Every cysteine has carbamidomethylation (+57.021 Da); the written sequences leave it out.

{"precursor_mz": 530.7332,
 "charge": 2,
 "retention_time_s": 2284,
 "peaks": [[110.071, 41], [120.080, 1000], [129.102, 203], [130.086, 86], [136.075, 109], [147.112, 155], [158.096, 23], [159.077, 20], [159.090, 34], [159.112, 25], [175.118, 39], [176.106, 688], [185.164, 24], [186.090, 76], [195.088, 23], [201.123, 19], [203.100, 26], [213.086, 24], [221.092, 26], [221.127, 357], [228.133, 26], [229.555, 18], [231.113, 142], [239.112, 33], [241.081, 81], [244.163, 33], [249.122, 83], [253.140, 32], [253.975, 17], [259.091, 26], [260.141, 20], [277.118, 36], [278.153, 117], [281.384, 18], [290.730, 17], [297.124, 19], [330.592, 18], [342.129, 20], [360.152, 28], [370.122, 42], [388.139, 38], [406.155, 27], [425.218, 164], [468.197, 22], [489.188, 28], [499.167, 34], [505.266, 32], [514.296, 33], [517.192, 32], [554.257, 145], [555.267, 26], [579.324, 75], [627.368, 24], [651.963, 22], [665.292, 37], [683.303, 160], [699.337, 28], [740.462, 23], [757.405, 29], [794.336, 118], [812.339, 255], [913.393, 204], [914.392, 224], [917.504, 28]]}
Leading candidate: FTEEEFMK (very high, 99%)
Modifications: none
Elemental formula: C48H69N9O16S
Bonds covered: 7 of 7
Observed mass: 1059.452 Da
Ions assigned:
120.080,immonium F
129.102,y1-H2O
130.086,y1-NH3
147.112,y1
221.127,a2
231.113,b2-H2O
241.081,int EE-H2O
249.122,b2
259.091,int EE
260.141,y2-H2O
277.118,int EF
278.153,y2
360.152,b3-H2O
406.155,int EEF
425.218,y3
489.188,b4-H2O
554.257,y4
665.292,y5-H2O
683.303,y5
794.336,y6-H2O
812.339,y6
913.393,y7
914.392,y7 isotope

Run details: Organism: Homo sapiens. Fragmentation by HCD.